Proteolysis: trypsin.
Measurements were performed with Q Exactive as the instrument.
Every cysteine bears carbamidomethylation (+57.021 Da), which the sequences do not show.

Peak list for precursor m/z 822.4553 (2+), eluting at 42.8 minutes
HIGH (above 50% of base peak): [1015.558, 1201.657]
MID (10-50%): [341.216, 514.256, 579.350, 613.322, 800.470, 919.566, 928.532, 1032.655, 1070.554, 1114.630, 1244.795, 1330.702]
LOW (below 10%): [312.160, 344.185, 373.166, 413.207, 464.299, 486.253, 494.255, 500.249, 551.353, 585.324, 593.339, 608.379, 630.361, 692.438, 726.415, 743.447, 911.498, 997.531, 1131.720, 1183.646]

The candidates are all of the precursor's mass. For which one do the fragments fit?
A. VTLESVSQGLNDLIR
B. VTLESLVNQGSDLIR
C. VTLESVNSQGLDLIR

Selected: A, VTLESVSQGLNDLIR.

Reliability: 99%
What each peak is: 344.185 = int TLE; 630.361 = y5; 726.415 = y6-NH3; 743.447 = y6; 800.470 = y7; 911.498 = y8-NH3; 928.532 = y8; 997.531 = b10-NH3; 1015.558 = y9; 1114.630 = y10; 1183.646 = y11-H2O; 1201.657 = y11; 1330.702 = y12